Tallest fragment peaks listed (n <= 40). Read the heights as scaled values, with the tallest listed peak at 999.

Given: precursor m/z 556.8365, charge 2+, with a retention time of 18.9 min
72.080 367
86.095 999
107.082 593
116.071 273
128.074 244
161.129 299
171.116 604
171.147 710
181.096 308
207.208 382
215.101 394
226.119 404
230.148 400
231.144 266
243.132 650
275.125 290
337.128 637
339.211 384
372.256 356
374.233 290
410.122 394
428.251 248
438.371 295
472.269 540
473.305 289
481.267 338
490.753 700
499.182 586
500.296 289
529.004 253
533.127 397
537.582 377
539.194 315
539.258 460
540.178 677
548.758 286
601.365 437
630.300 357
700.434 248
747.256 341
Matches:
* IEAVVQTKPK (prob. 0.99)
Calculated monoisotopic mass: 1111.6601 Da
Precursor mass error: -1.5 ppm
Cleavages seen: 6 of 9
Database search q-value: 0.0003
Precursor neutral mass: 1111.658 Da
Residues the ladder does not order: A3-V4, K8-K10
Ion assignments:
72.080 immonium V
86.095 immonium L/I
243.132 b2+
372.256 y3+
428.251 VVQT internal
473.305 y4+
500.296 y9++
601.365 y5+
700.434 y6+

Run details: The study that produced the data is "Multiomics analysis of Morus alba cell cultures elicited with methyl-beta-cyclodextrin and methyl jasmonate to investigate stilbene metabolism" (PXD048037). The material is from Morus alba. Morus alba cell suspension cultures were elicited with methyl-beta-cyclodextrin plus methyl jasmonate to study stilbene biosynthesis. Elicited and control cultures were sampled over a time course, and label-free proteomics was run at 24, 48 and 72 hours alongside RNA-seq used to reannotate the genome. Experimental condition: material: suspension culture cells; extract: total protein, phenol extraction, tryptic digest. Protein digestion was performed with trypsin. Spectra were acquired by CID fragmentation; the instrument was 6550 iFunnel Q-TOF LC/MS.